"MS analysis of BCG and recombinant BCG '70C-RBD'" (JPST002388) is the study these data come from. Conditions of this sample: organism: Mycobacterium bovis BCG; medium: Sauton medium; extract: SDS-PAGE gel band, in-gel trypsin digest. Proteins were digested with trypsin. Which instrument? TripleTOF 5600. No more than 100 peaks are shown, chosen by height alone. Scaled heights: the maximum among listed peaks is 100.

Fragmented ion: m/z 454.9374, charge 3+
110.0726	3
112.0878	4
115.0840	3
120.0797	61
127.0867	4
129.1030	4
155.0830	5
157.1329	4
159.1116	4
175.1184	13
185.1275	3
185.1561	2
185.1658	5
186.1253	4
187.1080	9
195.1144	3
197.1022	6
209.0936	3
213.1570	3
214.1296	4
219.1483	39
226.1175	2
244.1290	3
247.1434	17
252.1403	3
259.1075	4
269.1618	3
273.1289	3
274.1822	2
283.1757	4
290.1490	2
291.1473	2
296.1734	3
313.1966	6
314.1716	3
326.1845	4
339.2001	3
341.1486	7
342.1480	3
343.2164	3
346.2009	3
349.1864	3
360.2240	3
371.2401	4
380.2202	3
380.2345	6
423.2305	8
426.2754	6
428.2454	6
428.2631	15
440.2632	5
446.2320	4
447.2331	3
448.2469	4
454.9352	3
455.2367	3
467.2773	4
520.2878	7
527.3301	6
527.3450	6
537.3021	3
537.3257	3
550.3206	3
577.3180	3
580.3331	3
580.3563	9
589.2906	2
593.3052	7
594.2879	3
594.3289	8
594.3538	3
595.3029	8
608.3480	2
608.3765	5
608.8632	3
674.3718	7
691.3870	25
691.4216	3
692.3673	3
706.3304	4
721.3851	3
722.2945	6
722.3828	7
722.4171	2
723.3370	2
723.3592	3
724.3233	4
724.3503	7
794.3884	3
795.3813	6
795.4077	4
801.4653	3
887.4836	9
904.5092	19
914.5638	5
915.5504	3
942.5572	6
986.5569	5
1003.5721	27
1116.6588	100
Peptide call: FVLVGRPGPPPAR 99%
Modifications: none; Matched intensity: 61%; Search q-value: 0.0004; Neutral mass: 1361.790 Da; Order taken from the database: G5-R6, P11-A12
Labelled peaks: y1 +R = 175.1184 | y3 +PA = 343.2164 | y4 +P = 440.2632 | y5 +P = 537.3257 | y5++ = 269.1618 | y6 +G = 594.3289 | y7 +P = 691.3870 | y7++ = 346.2009 | y9 +GR = 904.5092 | y10 +V = 1003.5721 | y11 +L = 1116.6588 | y12++ +V = 608.3765 | b2 +FV = 247.1434 | b3 +L = 360.2240 | y3-NH3 = 326.1845 | y4-NH3 = 423.2305 | y5-NH3 = 520.2878 | y6-NH3 = 577.3180 | y7-NH3 = 674.3718 | y9-NH3 = 887.4836 | y10-NH3 = 986.5569 | b11-H2O++ = 550.3206 | a2 = 219.1483 | precursor+++ = 454.9352 | internal PG-CO = 127.0867 | internal PG = 155.0830 | internal VL-CO = 185.1658 | internal PP = 195.1144 | internal VL = 213.1570 | internal GR = 214.1296 | internal VGR = 313.1966 | internal PGPP = 349.1864 | internal LVGR = 426.2754 | internal PGPPP = 446.2320 | R-NH3 immonium = 112.0878 | F immonium = 120.0797